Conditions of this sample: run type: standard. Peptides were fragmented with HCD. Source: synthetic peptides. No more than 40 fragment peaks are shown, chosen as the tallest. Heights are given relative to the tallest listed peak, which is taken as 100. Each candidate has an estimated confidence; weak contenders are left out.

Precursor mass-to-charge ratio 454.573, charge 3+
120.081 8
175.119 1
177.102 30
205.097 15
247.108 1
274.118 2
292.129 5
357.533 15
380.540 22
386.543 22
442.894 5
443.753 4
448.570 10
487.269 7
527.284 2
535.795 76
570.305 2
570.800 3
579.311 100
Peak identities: 175.119 y(1) +R, 443.753 y(7) 2+, 487.269 y(8) 2+ +S, 535.795 y(9) 2+ +P, 357.533 y(9) 3+, 579.311 y(10) 2+ +S, 386.543 y(10) 3+, 205.097 b(2) +GF, 292.129 b(3) +S, 527.284 y(9)-NH3 2+, 570.305 y(10)-H2O 2+, 570.800 y(10)-NH3 2+, 274.118 b(3)-H2O, 177.102 a(2), 448.570 p-H2O 3+, 120.081 imm. F
Ranked matches: {"GFSPSHLRAYAR": "90%"}
Modifications: none | Share of listed intensity explained: 91% | Bond coverage: 5 of 11 | Precursor neutral mass: 1360.697 Da | Order not fixed by the main ion series: G1-F2, H6-A11